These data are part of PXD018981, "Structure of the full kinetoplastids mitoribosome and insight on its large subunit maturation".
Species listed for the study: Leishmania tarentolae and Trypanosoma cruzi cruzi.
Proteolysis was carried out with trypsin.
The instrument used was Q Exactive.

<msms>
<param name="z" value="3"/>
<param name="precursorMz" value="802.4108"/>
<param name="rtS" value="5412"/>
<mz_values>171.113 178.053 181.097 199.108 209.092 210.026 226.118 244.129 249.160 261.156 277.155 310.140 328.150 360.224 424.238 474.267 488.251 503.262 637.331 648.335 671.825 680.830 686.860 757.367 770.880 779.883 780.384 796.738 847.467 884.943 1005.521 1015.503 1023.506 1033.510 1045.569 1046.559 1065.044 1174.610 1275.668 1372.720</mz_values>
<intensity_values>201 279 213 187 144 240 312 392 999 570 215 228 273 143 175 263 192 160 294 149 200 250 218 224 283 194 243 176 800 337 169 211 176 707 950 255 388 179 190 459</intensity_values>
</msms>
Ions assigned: y2 +NK 261.16 | y3 +V 360.22 | y4 +N 474.27 | y5 +Y 637.33 | y7 +PI 847.47 | y7++ 424.24 | y9 +PT 1045.57 | y10 +E 1174.61 | y11 +T 1275.67 | y12 +P 1372.72 | y12++ 686.86 | y18++ 1065.04 | b2 +YL 277.16 | b5 +DKQ 648.34 | b8 +FTH 1033.51 | b11++ +PTE 680.83 | b13++ +PT 779.88 | b15++ +PI 884.94 | b17++ +YN 1023.51 | y2-NH3 244.13 | b8-H2O 1015.50 | b11-H2O++ 671.83 | b13-H2O++ 770.88 | a2 249.16 | a8 1005.52 | precursor-NH3+++ 796.74 | internal PT-CO 171.11 | internal PT-H2O 181.10 | internal PT 199.11 | internal PTE-H2O 310.14 | internal PTE 328.15 | internal PIYN 488.25 | b13++ iso1 780.38
Hits:
- YLDKQFTHPTEPTPIYNVNK	99%
Chemical formula: C111H165N27O33
Error: +1.8 ppm
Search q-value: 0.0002
Residues whose order the peaks leave open: Y1-L2, D3-Q5, F6-H8, P12-T13, P14-I15, N19-K20